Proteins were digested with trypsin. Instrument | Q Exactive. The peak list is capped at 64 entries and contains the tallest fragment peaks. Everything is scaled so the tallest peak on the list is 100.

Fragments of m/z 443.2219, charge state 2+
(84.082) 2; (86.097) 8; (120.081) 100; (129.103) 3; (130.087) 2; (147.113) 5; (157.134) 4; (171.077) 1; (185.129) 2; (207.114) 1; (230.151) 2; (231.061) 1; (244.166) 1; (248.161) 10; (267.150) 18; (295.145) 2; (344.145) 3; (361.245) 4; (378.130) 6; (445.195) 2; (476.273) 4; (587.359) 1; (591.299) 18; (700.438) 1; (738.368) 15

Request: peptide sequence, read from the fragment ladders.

Neutral mass 884.429 Da (precursor m/z 443.2219, 2+).

y series | from C-terminus | start H2O + H+ (19.018):
y1 147.113: +128.095 = K
y2 248.161: +101.048 = T
y3 361.245: +113.084 = L/I
y4 476.273: +115.028 = D
y5 591.299: +115.026 = D
y6 738.368: +147.069 = F
From the last y ion to the intact peptide (MH+): 147.07 = F

The match is the peptide FFDDLTK. Its calculated mass is 884.428 Da. Note that the steps do not separate L from I.

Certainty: 99%
Identified fragments: 147.113 y1, 248.161 y2, 361.245 y3, 476.273 y4, 591.299 y5, 738.368 y6, 295.145 b2, 129.103 y1-H2O, 130.087 y1-NH3, 230.151 y2-H2O, 267.150 a2, 231.061 internal DD, 344.145 internal DDL, 378.130 internal FDD, 445.195 internal DDLT, 84.082 imm. K-NH3, 86.097 imm. L/I, 120.081 imm. F